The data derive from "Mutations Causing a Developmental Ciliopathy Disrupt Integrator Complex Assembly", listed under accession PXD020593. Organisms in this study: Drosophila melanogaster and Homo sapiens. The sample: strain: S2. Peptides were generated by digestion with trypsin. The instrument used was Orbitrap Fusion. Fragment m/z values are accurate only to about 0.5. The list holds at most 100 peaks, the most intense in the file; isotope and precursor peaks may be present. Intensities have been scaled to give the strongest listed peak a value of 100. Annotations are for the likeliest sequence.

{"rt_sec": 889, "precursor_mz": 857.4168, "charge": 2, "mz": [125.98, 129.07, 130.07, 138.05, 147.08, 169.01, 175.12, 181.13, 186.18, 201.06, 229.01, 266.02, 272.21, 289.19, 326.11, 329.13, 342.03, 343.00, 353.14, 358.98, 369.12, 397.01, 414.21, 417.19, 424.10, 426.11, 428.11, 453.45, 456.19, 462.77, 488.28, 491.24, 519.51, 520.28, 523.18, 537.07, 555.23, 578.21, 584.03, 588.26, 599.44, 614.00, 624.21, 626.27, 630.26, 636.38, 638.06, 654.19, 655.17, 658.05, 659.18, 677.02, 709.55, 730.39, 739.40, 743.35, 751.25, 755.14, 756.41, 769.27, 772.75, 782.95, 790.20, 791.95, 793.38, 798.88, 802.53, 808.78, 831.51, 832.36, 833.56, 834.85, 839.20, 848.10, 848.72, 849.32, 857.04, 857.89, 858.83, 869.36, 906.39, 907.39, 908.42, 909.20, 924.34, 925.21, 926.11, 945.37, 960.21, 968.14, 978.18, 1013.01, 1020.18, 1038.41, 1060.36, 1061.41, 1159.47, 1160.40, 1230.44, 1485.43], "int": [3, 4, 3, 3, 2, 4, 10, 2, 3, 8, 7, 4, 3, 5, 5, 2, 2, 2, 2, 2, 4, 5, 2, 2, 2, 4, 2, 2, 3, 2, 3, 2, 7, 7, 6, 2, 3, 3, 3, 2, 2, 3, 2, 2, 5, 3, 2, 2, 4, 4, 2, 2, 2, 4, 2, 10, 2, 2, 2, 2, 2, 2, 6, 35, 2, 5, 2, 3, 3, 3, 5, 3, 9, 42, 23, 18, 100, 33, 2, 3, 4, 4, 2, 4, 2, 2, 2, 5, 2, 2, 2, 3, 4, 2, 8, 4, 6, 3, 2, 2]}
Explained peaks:
m/z 848.10: precursor-H2O 2+
m/z 791.95: y17 2+
m/z 743.35: y16 2+
m/z 201.06: a2 or y2-NH3
m/z 1060.36: y11
m/z 229.01: b2
m/z 1159.47: y12
m/z 326.11: b3
m/z 397.01: b4
m/z 630.26: y7
m/z 945.37: y10
m/z 289.19: y3
m/z 129.07: y1-H2O
m/z 1061.41: y11 isotope
m/z 369.12: a4
m/z 831.51: y9
m/z 488.28: y5
m/z 555.23: b6
m/z 636.38: b7-H2O
m/z 456.19: a5
m/z 1160.40: y12 isotope
m/z 654.19: b7
m/z 417.19: y4
m/z 626.27: a7
m/z 537.07: b6-H2O
m/z 1230.44: y13
m/z 147.08: y1
m/z 751.25: b8-H2O
m/z 769.27: b8
Possible peptides:
1. MPPASAVN[Deamidated]NSNAAAQAAK (confidence 85%)
2. MPPASAVNNSN[Deamidated]AAAQAAK (confidence 5%)
3. MPPASAVNN[Deamidated]SNAAAQAAK (confidence 5%)
The peaks do not settle the modification site.
Formula: C70H116N22O26S
From protein: LD41464p (Dmel\CG17002, Q7JQT8)
Precursor neutral mass: 1712.819 Da